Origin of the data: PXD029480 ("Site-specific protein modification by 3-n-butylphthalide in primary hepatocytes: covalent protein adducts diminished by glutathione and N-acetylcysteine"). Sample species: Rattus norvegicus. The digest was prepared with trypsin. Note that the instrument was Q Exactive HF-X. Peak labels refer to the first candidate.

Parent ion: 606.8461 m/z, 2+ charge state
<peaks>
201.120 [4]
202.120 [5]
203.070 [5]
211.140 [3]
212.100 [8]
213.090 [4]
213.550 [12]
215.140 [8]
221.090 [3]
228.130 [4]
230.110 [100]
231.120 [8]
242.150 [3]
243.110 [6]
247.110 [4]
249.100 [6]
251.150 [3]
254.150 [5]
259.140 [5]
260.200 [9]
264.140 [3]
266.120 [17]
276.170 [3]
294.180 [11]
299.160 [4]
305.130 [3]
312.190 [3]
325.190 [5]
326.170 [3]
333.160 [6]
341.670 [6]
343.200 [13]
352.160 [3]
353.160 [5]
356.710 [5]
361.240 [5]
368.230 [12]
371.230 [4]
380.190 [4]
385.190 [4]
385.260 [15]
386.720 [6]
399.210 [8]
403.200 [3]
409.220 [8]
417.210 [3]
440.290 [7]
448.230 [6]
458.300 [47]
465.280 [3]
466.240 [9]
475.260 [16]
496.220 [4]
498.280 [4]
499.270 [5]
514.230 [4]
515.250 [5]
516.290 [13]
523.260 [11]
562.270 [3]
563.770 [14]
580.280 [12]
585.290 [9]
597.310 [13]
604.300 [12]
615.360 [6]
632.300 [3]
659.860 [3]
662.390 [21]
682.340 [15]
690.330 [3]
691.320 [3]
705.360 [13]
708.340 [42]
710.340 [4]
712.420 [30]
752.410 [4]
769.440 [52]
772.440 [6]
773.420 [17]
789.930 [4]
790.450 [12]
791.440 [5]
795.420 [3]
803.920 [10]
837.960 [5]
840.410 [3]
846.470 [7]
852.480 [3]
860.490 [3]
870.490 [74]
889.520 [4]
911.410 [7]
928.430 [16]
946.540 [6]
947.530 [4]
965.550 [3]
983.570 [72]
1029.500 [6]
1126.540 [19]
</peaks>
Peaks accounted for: y3 385.260 | y4 516.290 | y5 615.360 | y6 712.420 | y6²⁺ 356.710 | y7 769.440 | y8 870.490 | y9 983.570 | b2 230.110 | b3 343.200 | y3-NH3 368.230 | y4-NH3 499.270 | y7-NH3 752.410 | y8-H2O 852.480 | y9-H2O 965.550 | b2-H2O 212.100 | b2-NH3 213.090 | b3-H2O 325.190 | b3-NH3 326.170 | a2 202.120 | int(LT) 215.140 | int(QL) 242.150 | int(GPV) 254.150 | int(GPVM) 385.190
Likeliest peptide: TQLTGPVMPIR
Est. probability: 90%
Modified residues: none
Monoisotopic mass: 1211.6696 Da
Error: +6.6 ppm
Backbone bonds with an ion: 7 of 10
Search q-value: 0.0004
Neutral mass: 1211.678 Da
Peptide ends: one end was not made by the enzyme
Stretches of unproven order: T1-Q2, P9-R11